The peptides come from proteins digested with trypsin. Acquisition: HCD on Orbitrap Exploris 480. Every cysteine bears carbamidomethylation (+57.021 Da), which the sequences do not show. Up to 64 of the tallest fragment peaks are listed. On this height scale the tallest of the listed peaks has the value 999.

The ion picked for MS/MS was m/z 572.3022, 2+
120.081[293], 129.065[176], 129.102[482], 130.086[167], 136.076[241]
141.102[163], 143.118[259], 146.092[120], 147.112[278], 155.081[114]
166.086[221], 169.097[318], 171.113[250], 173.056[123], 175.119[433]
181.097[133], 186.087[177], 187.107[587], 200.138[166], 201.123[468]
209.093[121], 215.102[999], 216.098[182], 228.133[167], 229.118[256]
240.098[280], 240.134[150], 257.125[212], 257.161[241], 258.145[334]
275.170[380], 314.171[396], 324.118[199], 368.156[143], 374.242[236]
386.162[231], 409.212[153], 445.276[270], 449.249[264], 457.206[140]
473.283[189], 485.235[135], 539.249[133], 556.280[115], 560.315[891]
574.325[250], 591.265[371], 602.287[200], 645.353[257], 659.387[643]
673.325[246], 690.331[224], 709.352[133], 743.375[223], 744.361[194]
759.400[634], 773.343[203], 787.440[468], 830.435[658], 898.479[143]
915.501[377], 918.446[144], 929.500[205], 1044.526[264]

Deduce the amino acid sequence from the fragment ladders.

A neutral mass of 1142.590 Da follows from the precursor at m/z 572.3022 with charge 2+.

The y series is read from the C-terminus and starts from water plus a proton (19.018):
y1 147.112: +128.094 = K
y2 275.170: +128.058 = Q
y3 374.242: +99.072 = V
y4 445.276: +71.034 = A
y5 574.325: +129.049 = E
y6 645.353: +71.028 = A
y7 759.400: +114.047 = N
y8 830.435: +71.035 = A
y9 929.500: +99.065 = V
y10 1044.526: +115.026 = D
Delta mass, final y ion to intact peptide (MH+): 99.07 = V

b ladder, read from the N-terminal end, beginning with a proton (1.007):
b2 215.102: +214.095 = a mass that would fit D + V
b3 314.171: +99.069 = V

Match: VDVANAEAVQK, calculated mass 1142.593 Da.

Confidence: 0.99
Assignments:
129.102  y1-H2O
130.086  y1-NH3
147.112  y1
187.107  a2
215.102  b2
257.125  internal ANA
257.161  y2-H2O
258.145  y2-NH3
275.170  y2
314.171  b3
374.242  y3
445.276  y4
574.325  y5
645.353  y6
759.400  y7
830.435  y8
929.500  y9
1044.526  y10